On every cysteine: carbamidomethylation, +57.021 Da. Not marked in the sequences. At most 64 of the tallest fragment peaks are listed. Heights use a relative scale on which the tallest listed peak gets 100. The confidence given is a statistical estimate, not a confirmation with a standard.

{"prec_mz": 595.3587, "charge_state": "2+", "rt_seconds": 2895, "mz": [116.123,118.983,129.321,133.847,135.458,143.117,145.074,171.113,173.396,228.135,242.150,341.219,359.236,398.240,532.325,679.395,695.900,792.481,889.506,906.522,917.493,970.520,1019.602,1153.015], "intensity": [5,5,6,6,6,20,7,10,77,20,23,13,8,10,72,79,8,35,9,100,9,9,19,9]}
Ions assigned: y4 532.325 | y5 679.395 | y6 792.481 | y7 906.522 | y8 1019.602 | b2 171.113 | b4 398.240 | a2 143.117 | int IN 228.135 | int LIN 341.219
Plausible peptides:
1. GLINLFPFLR (confident)
Modifications: none; Intensity explained: 67%; Bond coverage: 5 of 9; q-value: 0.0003; Taxon: Ferrimicrobium acidiphilum; Neutral mass: 1188.703 Da; Cleavage: one end was not made by the enzyme; Residues the ladder does not order: G1-L2, P7-R10

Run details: Organism: Ferrimicrobium acidiphilum DSM 19497. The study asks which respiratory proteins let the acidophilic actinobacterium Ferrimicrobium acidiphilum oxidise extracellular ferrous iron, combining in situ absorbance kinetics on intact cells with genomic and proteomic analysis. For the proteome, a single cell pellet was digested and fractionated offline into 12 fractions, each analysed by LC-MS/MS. Conditions of this sample: run type: fraction series; strain: DSM 19497; material: cells; fraction: basic reverse phase fraction 10. Peptides were produced with trypsin as the protease. Spectra were recorded on Orbitrap Fusion using HCD fragmentation.